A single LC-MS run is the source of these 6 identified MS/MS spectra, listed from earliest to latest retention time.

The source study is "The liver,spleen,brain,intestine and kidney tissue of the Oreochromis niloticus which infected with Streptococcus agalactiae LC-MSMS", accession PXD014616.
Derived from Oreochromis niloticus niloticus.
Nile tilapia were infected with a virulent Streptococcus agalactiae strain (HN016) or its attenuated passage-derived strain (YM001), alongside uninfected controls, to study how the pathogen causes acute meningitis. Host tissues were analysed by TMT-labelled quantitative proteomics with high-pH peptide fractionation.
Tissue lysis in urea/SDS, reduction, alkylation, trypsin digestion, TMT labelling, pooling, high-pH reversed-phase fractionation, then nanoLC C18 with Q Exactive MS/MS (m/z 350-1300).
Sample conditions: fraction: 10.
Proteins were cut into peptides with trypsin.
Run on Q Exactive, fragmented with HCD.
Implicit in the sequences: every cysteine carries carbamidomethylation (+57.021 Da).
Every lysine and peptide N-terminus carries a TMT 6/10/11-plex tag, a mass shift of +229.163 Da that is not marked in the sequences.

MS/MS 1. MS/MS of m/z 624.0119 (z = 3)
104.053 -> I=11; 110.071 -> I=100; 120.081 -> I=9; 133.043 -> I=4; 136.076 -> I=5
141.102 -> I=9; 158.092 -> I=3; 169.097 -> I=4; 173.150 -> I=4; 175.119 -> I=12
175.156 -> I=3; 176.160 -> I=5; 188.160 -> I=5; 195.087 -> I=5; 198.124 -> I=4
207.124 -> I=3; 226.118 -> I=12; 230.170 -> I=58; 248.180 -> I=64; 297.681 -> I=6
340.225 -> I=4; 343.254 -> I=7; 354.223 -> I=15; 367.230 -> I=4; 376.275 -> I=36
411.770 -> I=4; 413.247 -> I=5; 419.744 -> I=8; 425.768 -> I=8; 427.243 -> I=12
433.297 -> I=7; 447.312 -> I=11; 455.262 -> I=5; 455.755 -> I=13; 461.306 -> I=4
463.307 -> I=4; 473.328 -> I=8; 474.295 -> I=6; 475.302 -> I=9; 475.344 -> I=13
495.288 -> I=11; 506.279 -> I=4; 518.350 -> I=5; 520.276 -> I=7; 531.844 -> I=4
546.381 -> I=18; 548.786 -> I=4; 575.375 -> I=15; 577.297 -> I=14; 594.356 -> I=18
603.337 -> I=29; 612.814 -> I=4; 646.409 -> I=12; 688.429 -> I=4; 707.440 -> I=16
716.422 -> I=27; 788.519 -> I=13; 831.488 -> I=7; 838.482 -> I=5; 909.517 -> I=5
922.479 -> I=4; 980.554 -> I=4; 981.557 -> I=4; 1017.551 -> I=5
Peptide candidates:
  LMELHGEGGAAGAAK (firm, 99%)
Peak assignments: 376.28 = y1 +K, 447.31 = y2 +A, 518.35 = y3 +A, 575.38 = y4 +G, 646.41 = y5 +A, 831.49 = y8 +GGA, 1017.55 = y10 +GE, 343.25 = b1 +L, 474.30 = b2 +M, 603.34 = b3 +E, 716.42 = b4 +L, 427.24 = b5^2 +H, 455.76 = b6^2 +G, 520.28 = b7^2 +E, 548.79 = b8^2 +G, 577.30 = b9^2 +G, 612.81 = b10^2 +A, 688.43 = a4, 195.09 = internal HG, 104.05 = imm(M), 110.07 = imm(H), 230.17 = whole tag

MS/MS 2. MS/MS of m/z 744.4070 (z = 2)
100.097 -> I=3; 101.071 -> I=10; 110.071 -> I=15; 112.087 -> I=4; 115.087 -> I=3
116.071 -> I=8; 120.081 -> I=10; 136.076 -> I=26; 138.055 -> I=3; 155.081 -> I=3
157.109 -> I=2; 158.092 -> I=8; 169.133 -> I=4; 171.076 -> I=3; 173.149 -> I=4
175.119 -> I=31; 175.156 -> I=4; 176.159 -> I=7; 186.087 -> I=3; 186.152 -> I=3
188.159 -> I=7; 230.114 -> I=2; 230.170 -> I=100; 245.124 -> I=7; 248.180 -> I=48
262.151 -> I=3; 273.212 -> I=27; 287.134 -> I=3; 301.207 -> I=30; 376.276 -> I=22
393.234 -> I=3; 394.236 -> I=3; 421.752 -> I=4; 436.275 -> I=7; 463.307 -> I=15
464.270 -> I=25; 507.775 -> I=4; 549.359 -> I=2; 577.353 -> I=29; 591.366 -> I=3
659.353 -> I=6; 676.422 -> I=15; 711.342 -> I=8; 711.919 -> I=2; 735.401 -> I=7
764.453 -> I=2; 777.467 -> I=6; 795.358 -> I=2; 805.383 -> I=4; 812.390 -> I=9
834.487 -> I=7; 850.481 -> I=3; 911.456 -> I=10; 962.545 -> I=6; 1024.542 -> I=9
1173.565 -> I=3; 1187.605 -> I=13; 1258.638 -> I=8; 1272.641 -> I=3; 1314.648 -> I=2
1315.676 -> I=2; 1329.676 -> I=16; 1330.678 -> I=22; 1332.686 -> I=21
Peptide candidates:
  AYLVTGQTYSR (firm, 99%)
Peak assignments: 175.12 = y1 +R, 262.15 = y2 +S, 711.34 = y6, 812.39 = y7 +T, 911.46 = y8 +V, 1024.54 = y9 +L, 1187.61 = y10 +Y, 301.21 = b1 +A, 464.27 = b2 +Y, 577.35 = b3 +L, 676.42 = b4 +V, 777.47 = b5 +T, 834.49 = b6 +G, 962.55 = b7 +Q, 157.11 = y1-18, 158.09 = y1-17, 245.12 = y2-17, 795.36 = y7-17, 273.21 = a1, 436.28 = a2, 549.36 = a3, 735.40 = p-18^2, 186.09 = internal GQ, 230.11 = internal QT, 287.13 = internal TGQ, 101.07 = imm(Q), 112.09 = imm(R-17), 136.08 = imm(Y), 230.17 = whole tag

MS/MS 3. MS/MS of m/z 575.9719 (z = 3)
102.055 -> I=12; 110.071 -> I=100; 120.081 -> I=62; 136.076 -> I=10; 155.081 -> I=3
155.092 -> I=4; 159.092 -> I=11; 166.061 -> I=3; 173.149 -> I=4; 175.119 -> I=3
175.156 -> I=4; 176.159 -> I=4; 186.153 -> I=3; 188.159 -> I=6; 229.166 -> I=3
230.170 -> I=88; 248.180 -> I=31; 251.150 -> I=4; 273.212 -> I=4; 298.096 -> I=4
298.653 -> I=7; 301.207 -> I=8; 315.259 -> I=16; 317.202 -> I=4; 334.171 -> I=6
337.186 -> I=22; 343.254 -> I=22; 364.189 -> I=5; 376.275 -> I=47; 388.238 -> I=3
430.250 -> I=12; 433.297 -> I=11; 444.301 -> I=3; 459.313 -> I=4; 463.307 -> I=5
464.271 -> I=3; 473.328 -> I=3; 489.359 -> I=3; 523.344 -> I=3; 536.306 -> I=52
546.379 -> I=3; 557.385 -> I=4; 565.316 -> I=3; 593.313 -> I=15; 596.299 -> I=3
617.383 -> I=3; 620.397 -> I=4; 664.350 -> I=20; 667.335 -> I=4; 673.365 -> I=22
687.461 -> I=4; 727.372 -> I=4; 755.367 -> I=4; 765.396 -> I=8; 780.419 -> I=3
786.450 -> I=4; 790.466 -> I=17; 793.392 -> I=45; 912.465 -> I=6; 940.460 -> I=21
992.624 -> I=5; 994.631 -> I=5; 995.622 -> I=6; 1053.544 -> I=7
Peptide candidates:
  AEYAEFLHCK (firm, 99%)
Peak assignments: 376.28 = y1 +K, 536.31 = y2 +C, 673.37 = y3 +H, 337.19 = y3^2, 786.45 = y4 +L, 301.21 = b1 +A, 430.25 = b2 +E, 593.31 = b3 +Y, 664.35 = b4 +A, 793.39 = b5 +E, 940.46 = b6 +F, 1053.54 = b7 +L, 273.21 = a1, 565.32 = a3, 765.40 = a5, 912.47 = a6, 251.15 = internal LH, 298.10 = internal HC, 102.06 = imm(E), 110.07 = imm(H), 120.08 = imm(F), 136.08 = imm(Y), 230.17 = whole tag

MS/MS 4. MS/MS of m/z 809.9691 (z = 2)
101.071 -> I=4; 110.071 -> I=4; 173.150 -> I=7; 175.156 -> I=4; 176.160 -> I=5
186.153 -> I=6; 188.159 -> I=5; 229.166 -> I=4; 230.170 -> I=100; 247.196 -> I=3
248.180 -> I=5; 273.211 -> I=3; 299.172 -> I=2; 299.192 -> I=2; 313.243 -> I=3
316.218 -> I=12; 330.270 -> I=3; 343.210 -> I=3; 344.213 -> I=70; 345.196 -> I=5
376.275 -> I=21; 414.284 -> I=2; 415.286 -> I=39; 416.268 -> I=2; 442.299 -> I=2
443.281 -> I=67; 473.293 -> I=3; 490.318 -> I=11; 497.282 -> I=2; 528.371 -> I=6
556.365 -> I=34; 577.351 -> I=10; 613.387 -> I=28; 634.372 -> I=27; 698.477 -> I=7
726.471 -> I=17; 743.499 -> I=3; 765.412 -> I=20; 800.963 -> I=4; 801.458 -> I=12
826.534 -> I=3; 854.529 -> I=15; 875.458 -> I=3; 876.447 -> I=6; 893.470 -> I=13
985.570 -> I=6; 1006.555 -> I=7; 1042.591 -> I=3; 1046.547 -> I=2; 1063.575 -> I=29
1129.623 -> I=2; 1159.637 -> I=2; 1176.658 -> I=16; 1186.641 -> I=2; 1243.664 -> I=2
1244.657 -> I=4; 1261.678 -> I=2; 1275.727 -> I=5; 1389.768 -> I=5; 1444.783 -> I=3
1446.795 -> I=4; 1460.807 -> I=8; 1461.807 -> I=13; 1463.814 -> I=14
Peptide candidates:
  NVIGLQMGSNK (firm, 99%)
Peak assignments: 376.28 = y1 +K, 490.32 = y2 +N, 577.35 = y3 +S, 634.37 = y4 +G, 765.41 = y5 +M, 893.47 = y6 +Q, 1006.56 = y7 +L, 1063.58 = y8 +G, 1176.66 = y9 +I, 1275.73 = y10 +V, 344.21 = b1 +N, 443.28 = b2 +V, 556.37 = b3 +I, 613.39 = b4 +G, 726.47 = b5 +L, 854.53 = b6 +Q, 985.57 = b7 +M, 1042.59 = b8 +G, 1129.62 = b9 +S, 1243.66 = b10 +N, 473.29 = y2-17, 875.46 = y6-18, 876.45 = y6-17, 1046.55 = y8-17, 1159.64 = y9-17, 316.22 = a1, 415.29 = a2, 528.37 = a3, 698.48 = a5, 826.53 = a6, 800.96 = p-18^2, 801.46 = p-17^2, 299.17 = internal GLQ, 101.07 = imm(Q), 230.17 = whole tag

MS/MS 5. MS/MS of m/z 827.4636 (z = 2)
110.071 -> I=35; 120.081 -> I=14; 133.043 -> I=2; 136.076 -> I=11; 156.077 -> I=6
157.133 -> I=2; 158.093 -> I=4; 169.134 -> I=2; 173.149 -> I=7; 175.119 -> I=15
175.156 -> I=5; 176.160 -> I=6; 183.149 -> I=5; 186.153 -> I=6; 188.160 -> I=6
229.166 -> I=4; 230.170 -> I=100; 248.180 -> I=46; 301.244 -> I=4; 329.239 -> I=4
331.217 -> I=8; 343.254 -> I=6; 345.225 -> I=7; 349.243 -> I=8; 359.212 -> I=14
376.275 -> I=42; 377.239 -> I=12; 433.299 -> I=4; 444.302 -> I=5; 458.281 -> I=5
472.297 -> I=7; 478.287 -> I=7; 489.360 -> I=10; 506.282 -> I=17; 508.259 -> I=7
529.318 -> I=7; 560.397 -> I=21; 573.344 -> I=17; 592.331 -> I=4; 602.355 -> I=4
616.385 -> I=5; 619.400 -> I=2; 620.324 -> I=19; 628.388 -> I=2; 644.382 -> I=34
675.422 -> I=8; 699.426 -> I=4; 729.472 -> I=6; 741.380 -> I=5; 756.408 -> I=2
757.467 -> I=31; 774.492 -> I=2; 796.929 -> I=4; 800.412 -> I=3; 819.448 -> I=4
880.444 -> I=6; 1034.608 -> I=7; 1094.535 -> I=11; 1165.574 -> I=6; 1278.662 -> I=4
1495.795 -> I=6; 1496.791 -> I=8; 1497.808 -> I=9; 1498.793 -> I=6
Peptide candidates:
  FENPYVDAIK (firm, 99%)
Peak assignments: 376.28 = y1 +K, 489.36 = y2 +I, 560.40 = y3 +A, 675.42 = y4 +D, 774.49 = y5 +V, 1034.61 = y7 +PY, 377.24 = b1 +F, 506.28 = b2 +E, 620.32 = b3 +N, 880.44 = b5 +PY, 1094.54 = b7 +VD, 1165.57 = b8 +A, 1278.66 = b9 +I, 757.47 = y5-17, 349.24 = a1, 478.29 = a2, 592.33 = a3, 120.08 = imm(F), 136.08 = imm(Y), 230.17 = whole tag

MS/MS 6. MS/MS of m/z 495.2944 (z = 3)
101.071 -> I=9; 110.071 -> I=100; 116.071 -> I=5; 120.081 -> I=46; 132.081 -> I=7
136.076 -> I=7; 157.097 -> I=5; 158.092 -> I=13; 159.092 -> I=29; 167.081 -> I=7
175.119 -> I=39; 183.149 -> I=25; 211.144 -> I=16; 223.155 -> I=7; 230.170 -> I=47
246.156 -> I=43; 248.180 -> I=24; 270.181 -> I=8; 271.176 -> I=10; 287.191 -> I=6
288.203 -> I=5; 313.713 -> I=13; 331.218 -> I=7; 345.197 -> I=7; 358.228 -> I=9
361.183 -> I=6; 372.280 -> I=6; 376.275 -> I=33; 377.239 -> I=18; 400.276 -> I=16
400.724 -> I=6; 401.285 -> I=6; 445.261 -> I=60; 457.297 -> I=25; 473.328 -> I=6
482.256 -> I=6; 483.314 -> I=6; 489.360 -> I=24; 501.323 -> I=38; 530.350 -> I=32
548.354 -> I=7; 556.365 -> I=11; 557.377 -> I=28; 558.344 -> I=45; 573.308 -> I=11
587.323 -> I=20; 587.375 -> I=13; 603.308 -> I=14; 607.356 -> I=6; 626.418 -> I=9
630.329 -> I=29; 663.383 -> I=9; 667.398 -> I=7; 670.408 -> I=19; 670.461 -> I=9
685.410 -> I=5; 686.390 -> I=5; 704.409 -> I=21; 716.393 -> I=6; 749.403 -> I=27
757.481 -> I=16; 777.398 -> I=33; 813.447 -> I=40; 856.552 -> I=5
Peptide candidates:
  TNIIPIIEDAR (firm, 99%)
Peak assignments: 175.12 = y1 +R, 246.16 = y2 +A, 361.18 = y3 +D, 603.31 = y5 +IE, 716.39 = y6 +I, 813.45 = y7 +P, 331.22 = b1 +T, 445.26 = b2 +N, 558.34 = b3 +I, 158.09 = y1-17, 530.35 = a3, 230.17 = whole tag
Another precursor seems to contribute: FPILGVHLK, 3+, precursor 494.66. Ions: 376.28 = y1, 489.36 = y2, 587.38 = b3, 626.42 = y3, 757.48 = b5, 856.55 = b6